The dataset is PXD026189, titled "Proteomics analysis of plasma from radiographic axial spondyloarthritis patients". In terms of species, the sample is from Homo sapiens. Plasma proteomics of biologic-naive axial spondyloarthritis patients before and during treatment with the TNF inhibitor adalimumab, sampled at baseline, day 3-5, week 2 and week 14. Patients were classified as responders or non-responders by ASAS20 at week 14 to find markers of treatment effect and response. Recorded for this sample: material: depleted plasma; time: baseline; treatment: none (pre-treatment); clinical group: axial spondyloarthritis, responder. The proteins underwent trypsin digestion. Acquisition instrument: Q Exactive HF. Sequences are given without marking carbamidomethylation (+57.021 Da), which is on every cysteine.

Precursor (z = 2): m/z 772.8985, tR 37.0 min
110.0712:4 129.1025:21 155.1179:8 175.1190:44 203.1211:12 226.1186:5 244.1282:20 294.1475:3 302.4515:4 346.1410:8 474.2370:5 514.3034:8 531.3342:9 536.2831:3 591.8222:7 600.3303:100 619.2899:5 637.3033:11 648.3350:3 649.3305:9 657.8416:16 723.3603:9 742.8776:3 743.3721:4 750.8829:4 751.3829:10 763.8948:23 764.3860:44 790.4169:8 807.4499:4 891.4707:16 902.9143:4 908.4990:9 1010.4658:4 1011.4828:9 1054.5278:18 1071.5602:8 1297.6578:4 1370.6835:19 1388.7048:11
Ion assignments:
175.1190: y1
531.3342: y4
807.4499: y6
908.4990: y7
1071.5602: y8
536.2831: y8(2+)
600.3303: y9(2+)
657.8416: y10(2+)
723.3603: y11(2+)
346.1410: b3
474.2370: b4
637.3033: b5
1370.6835: b11
514.3034: y4-NH3
790.4169: y6-NH3
891.4707: y7-NH3
1054.5278: y8-NH3
591.8222: y9-NH3(2+)
1297.6578: y10-NH3
649.3305: y10-NH3(2+)
619.2899: b5-H2O
203.1211: a2
763.8948: p-H2O(2+)
764.3860: p-NH3(2+)
244.1282: int. DK
Ranking: {"VMDKYTFELSRR": "near certain, 99%"}
Elemental formula: C68H109N19O20S
Theoretical neutral mass: 1543.7817 Da
Precursor mass error: +0.5 ppm
Bond coverage: 8 of 11
From protein: Vitamin D-binding protein (GC, P02774)
Location: 342-353
Organism: Homo sapiens
Neutral mass: 1543.782 Da
Order taken from the database: F7-E8, L9-R11